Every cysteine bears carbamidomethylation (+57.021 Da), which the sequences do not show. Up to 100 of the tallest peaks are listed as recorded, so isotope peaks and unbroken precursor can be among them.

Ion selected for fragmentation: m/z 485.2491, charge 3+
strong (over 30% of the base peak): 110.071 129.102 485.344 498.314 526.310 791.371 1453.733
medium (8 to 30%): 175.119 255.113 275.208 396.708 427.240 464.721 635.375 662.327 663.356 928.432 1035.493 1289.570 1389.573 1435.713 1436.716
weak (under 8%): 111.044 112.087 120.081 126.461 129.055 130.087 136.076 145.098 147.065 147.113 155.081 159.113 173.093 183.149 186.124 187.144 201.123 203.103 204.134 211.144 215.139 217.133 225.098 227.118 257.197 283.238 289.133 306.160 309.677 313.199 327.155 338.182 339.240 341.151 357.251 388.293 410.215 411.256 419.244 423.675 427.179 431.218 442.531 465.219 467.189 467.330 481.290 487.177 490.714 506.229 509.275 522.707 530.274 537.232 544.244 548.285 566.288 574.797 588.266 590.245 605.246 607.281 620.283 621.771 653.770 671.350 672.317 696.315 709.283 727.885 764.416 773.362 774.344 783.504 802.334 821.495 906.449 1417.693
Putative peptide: RGVNVHENEIMR
Posterior probability: 99%
Theoretical neutral mass: 1452.7256 Da
Precursor error: -0.1 ppm
Backbone bonds with an ion: 9 of 11
From protein: Coronin (SMACR_02227, A0A8S8ZN49)
Taxon: Sordaria macrospora
Order not fixed by the main ion series: R1-V3
Peak assignments: imm. H 110.07 | imm. R-17 112.09 | y(1) 175.12 | y(2)-17 289.13 | y(2) 306.16 | b(3) 313.20 | b(7)^2 396.71 | b(4)-17 410.22 | y(3) 419.24 | b(4) 427.24 | y(7)^2 464.72 | y(7)^2 13C 465.22 | a(5) 498.31 | b(5)-17 509.28 | b(5) 526.31 | y(4)-18 530.27 | y(4) 548.29 | b(10)-17^2 566.29 | b(10)^2 574.80 | y(5) 662.33 | y(6)-18 773.36 | y(6)-17 774.34 | y(6) 791.37 | b(8) 906.45 | y(7) 928.43 | b(9) 1035.49 | prec 1453.73

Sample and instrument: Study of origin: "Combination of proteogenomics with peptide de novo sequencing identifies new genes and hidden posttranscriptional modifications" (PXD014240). Source species: Sordaria macrospora. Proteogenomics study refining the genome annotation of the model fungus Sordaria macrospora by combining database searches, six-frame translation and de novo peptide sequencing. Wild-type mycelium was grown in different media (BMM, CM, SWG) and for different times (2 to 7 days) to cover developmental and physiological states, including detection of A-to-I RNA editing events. The enzyme used for digestion was trypsin.